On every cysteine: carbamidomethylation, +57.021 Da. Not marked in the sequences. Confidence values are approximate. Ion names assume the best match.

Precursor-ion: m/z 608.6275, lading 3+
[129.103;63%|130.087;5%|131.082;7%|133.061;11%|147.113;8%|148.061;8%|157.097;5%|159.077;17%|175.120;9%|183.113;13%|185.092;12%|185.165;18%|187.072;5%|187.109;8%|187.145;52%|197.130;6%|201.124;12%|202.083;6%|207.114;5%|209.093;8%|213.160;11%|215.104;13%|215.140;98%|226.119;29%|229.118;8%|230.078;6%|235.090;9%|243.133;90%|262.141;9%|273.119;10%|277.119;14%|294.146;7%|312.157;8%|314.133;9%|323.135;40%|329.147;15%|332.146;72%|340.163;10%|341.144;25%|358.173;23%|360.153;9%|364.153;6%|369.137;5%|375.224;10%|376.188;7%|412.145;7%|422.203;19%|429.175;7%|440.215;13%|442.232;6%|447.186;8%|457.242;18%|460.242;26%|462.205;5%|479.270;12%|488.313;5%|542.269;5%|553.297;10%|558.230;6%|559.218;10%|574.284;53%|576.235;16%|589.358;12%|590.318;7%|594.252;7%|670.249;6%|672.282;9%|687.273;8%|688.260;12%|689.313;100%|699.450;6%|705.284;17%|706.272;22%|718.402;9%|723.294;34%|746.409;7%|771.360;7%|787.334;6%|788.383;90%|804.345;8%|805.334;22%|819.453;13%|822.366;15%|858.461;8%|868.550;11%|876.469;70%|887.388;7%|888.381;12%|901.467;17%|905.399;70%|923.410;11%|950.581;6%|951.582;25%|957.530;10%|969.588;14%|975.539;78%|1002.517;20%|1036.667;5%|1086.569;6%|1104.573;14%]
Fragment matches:
- y1 +E, 148.061
- y3 +PS, 332.146
- y4 +K, 460.242
- y5 +N, 574.284
- y6 +D, 689.313
- y7 +V, 788.383
- y8 +L, 901.467
- y9 +T, 1002.517
- b2 +TG, 159.077
- b3 +N, 273.119
- b4 +S, 360.153
- b5 +S, 447.186
- b6 +F, 594.252
- b7 +E, 723.294
- b8 +V, 822.366
- b9 +T, 923.410
- y3-H2O, 314.133
- y4-H2O, 442.232
- y6-NH3, 672.282
- y7-NH3, 771.360
- b5-H2O, 429.175
- b7-H2O, 705.284
- b7-NH3, 706.272
- b8-NH3, 805.334
- b9-H2O, 905.399
- a2, 131.082
- internal-VDN, 329.147
- internal-DNK, 358.173
- internal-SFE, 364.153
- internal-FEV, 376.188
- internal-VDNK, 457.242
Peptide matches: {"TGNSSFEVTLVDNKPSE": "99%"}
Chemical formula: C77H122N20O31; Precursor error: +1.2 ppm; Cleavages seen: 14 of 16; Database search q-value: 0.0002; From protein: APP protein (app, Q50JB7); Protein positions: 192-208; Taxon: Sordaria macrospora; Observed mass: 1822.861 Da; Residues whose order the peaks leave open: T1-G2, P15-S16

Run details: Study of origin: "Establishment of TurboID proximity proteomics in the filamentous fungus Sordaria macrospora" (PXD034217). Species of origin: Sordaria macrospora. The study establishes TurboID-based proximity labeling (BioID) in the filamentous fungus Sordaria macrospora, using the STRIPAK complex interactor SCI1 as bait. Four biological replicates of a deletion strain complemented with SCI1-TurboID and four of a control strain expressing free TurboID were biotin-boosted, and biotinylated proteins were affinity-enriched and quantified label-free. Mycelium ground in liquid nitrogen, lysed, SDS-denatured; biotinylated proteins enriched on Strep-Tactin Sepharose, short SDS-PAGE, in-gel trypsin digest, C18 StageTips; nanoLC C18 50 cm, Q Exactive HF, HCD, label-free quantification (MaxQuant). Conditions of this sample: material: mycelium; medium: Sordaria Westergaard's medium with 50 nM biotin and 40 mg/L arginine; time: 4 days growth; treatment: biotin boost 10 µM, 30 min; extract: biotin affinity purification (Strep-Tactin). The digest was prepared with trypsin. Instrument used: Q Exactive HF. Charge deconvolution was applied to those fragments whose charge was readable.